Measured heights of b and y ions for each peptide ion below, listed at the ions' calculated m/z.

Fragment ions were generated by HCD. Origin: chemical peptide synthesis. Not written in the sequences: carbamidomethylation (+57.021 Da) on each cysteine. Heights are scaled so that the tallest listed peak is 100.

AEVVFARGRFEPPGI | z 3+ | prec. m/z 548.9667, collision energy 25
132.102 8 = y_1
201.087 28 = b_2
286.176 4 = y_3
300.155 6 = b_3
383.229 7 = y_4
387.219 1 = b_7^2+
399.224 1 = b_4
493.780 1 = b_9^2+
514.785 1 = y_9^2+
550.304 2 = y_10^2+
567.314 1 = b_10^2+
623.838 14 = y_11^2+
631.836 25 = b_11^2+
673.372 41 = y_12^2+
680.362 22 = b_12^2+
722.907 100 = y_13^2+
728.888 1 = b_13^2+
757.399 46 = b_14^2+
787.428 11 = y_14^2+

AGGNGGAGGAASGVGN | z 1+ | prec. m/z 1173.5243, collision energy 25
632.300 17 = y_8
670.290 33 = b_10
689.321 50 = y_9
741.327 46 = b_11
817.380 14 = y_11
828.359 30 = b_12
874.401 21 = y_12
885.381 17 = b_13
984.449 100 = b_14
1041.471 30 = b_15
1045.466 15 = y_14

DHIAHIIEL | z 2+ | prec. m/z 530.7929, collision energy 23
132.102 15 = y_1
253.093 15 = b_2
261.145 18 = y_2
287.640 2 = b_5^2+
344.182 20 = b_6^2+
366.177 6 = b_3
374.229 7 = y_3
400.724 30 = b_7^2+
437.214 4 = b_4
465.246 100 = b_8^2+
473.279 3 = y_8^2+
574.273 15 = b_5
624.372 3 = y_5
687.357 30 = b_6
695.409 4 = y_6
800.441 48 = b_7
808.493 9 = y_7
929.484 17 = b_8

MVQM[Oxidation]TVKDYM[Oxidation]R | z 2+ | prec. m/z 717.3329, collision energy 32
175.119 100 = y_1
231.116 69 = b_2
359.175 79 = b_3
485.218 66 = y_3
600.245 60 = y_4
602.278 87 = y_9^2+
651.813 34 = y_10^2+
728.340 91 = y_5
827.408 55 = y_6
928.456 83 = y_7
1203.550 40 = y_9

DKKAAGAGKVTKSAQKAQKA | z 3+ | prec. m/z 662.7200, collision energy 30
218.150 14 = y_2
244.129 30 = b_2
372.224 16 = b_3
443.261 16 = b_4
514.298 23 = b_5
578.346 13 = b_12^2+
657.380 50 = b_14^2+
736.931 37 = y_15^2+
744.436 11 = y_7
772.449 51 = y_16^2+
807.968 100 = y_17^2+
831.468 14 = y_8
872.015 61 = y_18^2+
885.005 15 = b_18^2+
1060.611 12 = y_10

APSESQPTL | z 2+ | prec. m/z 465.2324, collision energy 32
132.102 84 = y_1
169.097 30 = b_2
256.129 13 = b_3
330.202 38 = y_3
385.172 27 = b_4
472.204 18 = b_5
600.262 100 = b_6

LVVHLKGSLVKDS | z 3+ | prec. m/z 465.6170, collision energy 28
106.050 2 = y_1
213.160 32 = b_2
221.077 6 = y_2
281.166 1 = y_5^2+
312.228 1 = b_3
324.682 1 = y_6^2+
345.737 1 = b_6^2+
349.172 16 = y_3
374.247 1 = b_7^2+
417.240 3 = y_8^2+
417.763 2 = b_8^2+
448.240 8 = y_4
449.287 6 = b_4
473.782 7 = y_9^2+
523.840 1 = b_10^2+
542.311 41 = y_10^2+
561.324 2 = y_5
562.371 2 = b_5
587.887 1 = b_11^2+
591.846 100 = y_11^2+
641.380 34 = y_12^2+
645.401 2 = b_12^2+
648.356 1 = y_6
690.466 1 = b_6
705.378 10 = y_7
747.488 1 = b_7
833.473 6 = y_8
834.520 10 = b_8
946.557 8 = y_9
1046.672 1 = b_10
1083.616 1 = y_10

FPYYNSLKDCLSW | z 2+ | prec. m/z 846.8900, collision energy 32
205.097 67 = y_1
245.128 84 = b_2
292.129 100 = y_2
405.213 4 = y_3
408.192 48 = b_3
564.772 7 = b_9^2+
571.255 31 = b_4
644.787 14 = b_10^2+
685.298 17 = b_5
701.329 5 = b_11^2+
744.845 7 = b_12^2+
772.330 11 = b_6
773.356 17 = y_12^2+
808.366 39 = y_6
885.414 21 = b_7
921.450 16 = y_7
1008.482 23 = y_8
1013.509 10 = b_8
1122.525 34 = y_9
1128.536 11 = b_9
1285.588 32 = y_10
1288.567 9 = b_10
1401.651 12 = b_11
1448.651 22 = y_11
1488.683 2 = b_12

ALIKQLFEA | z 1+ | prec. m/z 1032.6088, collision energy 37
185.128 100 = b_2
298.213 32 = b_3
554.366 85 = b_5
667.450 14 = b_6

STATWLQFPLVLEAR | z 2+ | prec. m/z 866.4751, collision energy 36
175.119 21 = y_1
189.087 18 = b_2
246.156 42 = y_2
361.172 18 = b_4
375.199 9 = y_3
399.248 1 = y_7^2+
472.782 1 = y_8^2+
488.283 17 = y_4
547.251 3 = b_5
587.351 8 = y_5
660.335 2 = b_6
700.435 5 = y_6
797.488 100 = y_7
935.462 1 = b_8
944.556 71 = y_8
1072.615 81 = y_9
1185.699 63 = y_10
1371.778 19 = y_11
1472.826 5 = y_12
1543.863 1 = y_13

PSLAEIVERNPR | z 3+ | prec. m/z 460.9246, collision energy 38
175.119 9 = y_1
185.092 14 = b_2
271.662 11 = y_4^2+
298.176 2 = b_3
336.183 1 = y_5^2+
385.717 3 = y_6^2+
386.215 6 = y_3
442.259 19 = y_7^2+
498.256 2 = b_5
506.780 9 = y_8^2+
542.299 36 = y_9^2+
598.841 39 = y_10^2+
603.828 1 = b_11^2+
611.340 2 = b_6
642.357 100 = y_11^2+
671.358 2 = y_5
770.427 3 = y_6
883.511 1 = y_7
1012.553 3 = y_8
1083.591 1 = y_9
1109.595 1 = b_10